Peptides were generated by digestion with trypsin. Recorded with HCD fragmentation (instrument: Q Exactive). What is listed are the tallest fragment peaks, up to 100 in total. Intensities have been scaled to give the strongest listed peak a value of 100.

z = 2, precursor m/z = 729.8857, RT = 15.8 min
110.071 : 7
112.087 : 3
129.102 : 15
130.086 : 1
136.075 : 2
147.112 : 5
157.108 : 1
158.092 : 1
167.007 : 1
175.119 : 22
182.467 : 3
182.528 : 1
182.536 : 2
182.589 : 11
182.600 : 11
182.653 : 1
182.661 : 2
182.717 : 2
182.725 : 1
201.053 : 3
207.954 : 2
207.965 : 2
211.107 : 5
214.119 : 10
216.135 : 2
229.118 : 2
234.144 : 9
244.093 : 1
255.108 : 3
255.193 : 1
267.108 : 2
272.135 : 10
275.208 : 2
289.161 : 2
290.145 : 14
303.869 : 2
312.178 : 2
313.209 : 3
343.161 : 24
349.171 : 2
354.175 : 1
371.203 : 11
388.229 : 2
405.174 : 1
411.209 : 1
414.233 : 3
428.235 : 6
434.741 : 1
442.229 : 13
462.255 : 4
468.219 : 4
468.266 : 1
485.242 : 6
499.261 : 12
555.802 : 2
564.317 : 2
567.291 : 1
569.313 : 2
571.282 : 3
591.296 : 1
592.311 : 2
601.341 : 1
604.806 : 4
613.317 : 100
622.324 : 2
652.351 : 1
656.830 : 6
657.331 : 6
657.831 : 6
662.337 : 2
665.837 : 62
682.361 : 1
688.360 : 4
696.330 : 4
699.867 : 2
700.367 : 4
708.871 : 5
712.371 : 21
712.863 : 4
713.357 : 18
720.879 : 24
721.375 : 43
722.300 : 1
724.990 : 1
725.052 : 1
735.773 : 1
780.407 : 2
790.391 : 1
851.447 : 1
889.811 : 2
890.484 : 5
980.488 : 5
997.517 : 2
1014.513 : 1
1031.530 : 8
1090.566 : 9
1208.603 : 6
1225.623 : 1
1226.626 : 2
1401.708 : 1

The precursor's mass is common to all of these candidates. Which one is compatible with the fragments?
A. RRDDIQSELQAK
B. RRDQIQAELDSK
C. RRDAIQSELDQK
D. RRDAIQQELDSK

Final answer: B, RRDQIQAELDSK. Matches among the b and y ions: 5 for A, 17 for B, 6 for C and 15 for D.

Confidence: near certain, 99%
Peak annotations:
y1 147.112
y2 234.144
y3 349.171
y4 462.255
y5 591.296
y6 662.337
y7 790.391
y9 1031.530
b2 313.209
b3 428.235
b7²⁺ 434.741
b8 997.517
b8²⁺ 499.261
b9²⁺ 555.802
b10 1225.623
b10²⁺ 613.317
b11²⁺ 656.830
y1-H2O 129.102
y1-NH3 130.086
y2-H2O 216.135
y9-NH3 1014.513
b3-NH3 411.209
b5-NH3 652.351
b6-NH3 780.407
b7-NH3 851.447
b8-NH3 980.488
b10-NH3 1208.603
b10-NH3²⁺ 604.806
prec-H2O²⁺ 720.879
prec-NH3²⁺ 721.375
internal IQAE 442.229
Imm-R-NH3 112.087
b11²⁺ 13C 657.331
b11²⁺ 13C2 657.831
b10 13C 1226.626